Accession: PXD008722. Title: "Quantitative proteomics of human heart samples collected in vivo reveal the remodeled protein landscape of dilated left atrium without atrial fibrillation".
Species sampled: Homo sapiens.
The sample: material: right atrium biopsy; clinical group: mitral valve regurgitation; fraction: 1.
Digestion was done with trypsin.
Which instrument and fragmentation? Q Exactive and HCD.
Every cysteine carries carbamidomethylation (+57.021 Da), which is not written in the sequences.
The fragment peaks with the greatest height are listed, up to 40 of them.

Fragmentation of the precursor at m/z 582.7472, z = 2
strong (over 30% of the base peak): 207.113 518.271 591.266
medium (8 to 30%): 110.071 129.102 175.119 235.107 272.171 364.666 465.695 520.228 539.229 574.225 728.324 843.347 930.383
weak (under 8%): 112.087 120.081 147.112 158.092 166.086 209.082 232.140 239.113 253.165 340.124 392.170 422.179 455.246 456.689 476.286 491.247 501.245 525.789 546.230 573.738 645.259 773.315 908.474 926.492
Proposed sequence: SFSDHAQCGR - 99%
Mass error: +1.8 ppm
Explained intensity: 64%
Cleavages seen: 9 of 9
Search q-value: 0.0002
From protein: Protein N-terminal asparagine amidohydrolase (NTAN1, Q96AB6)
Protein positions: 111-120
Precursor neutral mass: 1163.480 Da
Residues whose order the peaks leave open: none
What each peak is: 175.119 (y1+); 232.140 (y2+); 392.170 (y3+); 520.228 (y4+); 591.266 (y5+); 728.324 (y6+); 364.666 (y6++); 843.347 (y7+); 422.179 (y7++); 930.383 (y8+); 465.695 (y8++); 539.229 (y9++); 235.107 (b2+); 574.225 (b5+); 645.259 (b6+); 773.315 (b7+); 158.092 (y1-NH3+); 456.689 (y8-H2O++); 207.113 (a2+); 546.230 (a5+); 573.738 (precursor-H2O++); 340.124 (SDH internal); 110.071 (imm H); 112.087 (imm R-NH3); 120.081 (imm F)